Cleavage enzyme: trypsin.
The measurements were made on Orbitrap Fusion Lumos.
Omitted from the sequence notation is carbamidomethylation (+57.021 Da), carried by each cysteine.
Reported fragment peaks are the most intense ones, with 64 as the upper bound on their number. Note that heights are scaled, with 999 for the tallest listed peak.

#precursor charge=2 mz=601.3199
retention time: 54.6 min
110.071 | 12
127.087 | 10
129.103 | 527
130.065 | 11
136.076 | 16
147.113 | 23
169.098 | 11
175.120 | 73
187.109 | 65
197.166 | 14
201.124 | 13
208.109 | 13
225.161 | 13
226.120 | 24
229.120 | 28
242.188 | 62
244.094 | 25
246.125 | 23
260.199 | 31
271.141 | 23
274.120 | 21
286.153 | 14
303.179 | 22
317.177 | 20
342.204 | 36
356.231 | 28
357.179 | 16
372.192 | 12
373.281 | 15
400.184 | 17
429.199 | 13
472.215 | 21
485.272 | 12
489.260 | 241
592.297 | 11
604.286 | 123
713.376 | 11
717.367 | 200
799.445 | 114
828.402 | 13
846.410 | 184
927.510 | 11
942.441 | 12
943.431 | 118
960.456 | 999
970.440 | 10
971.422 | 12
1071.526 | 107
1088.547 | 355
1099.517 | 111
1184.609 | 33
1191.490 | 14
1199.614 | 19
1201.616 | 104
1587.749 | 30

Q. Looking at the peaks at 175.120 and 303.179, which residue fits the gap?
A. For a gap of 128.059, the match is glutamine (Q), with residue mass 128.059.

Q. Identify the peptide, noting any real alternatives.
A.
1. IKNELDWQR	0.99

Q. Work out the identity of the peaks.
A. 175.120 [y1], 303.179 [y2], 489.260 [y3], 604.286 [y4], 717.367 [y5], 846.410 [y6], 960.456 [y7], 1088.547 [y8], 242.188 [b2], 356.231 [b3], 485.272 [b4], 713.376 [b6], 286.153 [y2-NH3], 828.402 [y6-H2O], 942.441 [y7-H2O], 943.431 [y7-NH3], 472.215 [y7-NH3^2], 1071.526 [y8-NH3], 225.161 [b2-NH3], 201.124 [internal-LD-CO], 229.120 [internal-LD], 244.094 [internal-NE], 357.179 [internal-NEL], 372.192 [internal-KNE]

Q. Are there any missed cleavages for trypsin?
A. Uncut after K2; total 1.